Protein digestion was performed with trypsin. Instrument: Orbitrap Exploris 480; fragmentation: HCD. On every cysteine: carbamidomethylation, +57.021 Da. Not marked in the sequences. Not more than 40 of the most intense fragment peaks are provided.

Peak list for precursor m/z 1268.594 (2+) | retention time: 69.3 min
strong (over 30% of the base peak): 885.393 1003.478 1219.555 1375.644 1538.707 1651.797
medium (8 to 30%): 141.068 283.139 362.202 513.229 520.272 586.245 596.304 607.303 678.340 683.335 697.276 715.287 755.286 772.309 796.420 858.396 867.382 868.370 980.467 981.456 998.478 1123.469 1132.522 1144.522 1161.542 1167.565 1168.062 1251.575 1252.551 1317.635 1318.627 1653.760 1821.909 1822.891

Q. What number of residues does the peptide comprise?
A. Residues: 26.

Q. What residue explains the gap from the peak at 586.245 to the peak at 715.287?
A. The gap amounts to 129.042; the matching residue is glutamate (E) at residue mass 129.043.

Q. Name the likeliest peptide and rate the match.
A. SDPANTEGILYGVSEPNNASGTGSAK (confident, 99%)

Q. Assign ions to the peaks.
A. 362.202 y4 | 520.272 y6 | 607.303 y7 | 678.340 y8 | 1003.478 y11 | 1132.522 y12 | 1219.555 y13 | 1318.627 y14 | 1375.644 y15 | 1538.707 y16 | 1651.797 y17 | 1821.909 y19 | 1167.565 y24^2 | 586.245 b6 | 715.287 b7 | 772.309 b8 | 885.393 b9 | 998.478 b10 | 1161.542 b11 | 1317.635 b13 | 697.276 b7-18 | 755.286 b8-17 | 867.382 b9-18 | 868.370 b9-17 | 980.467 b10-18 | 981.456 b10-17 | 1144.522 b11-17 | 283.139 int. PAN | 513.229 int. PANTE | 1168.062 y24^2 M+1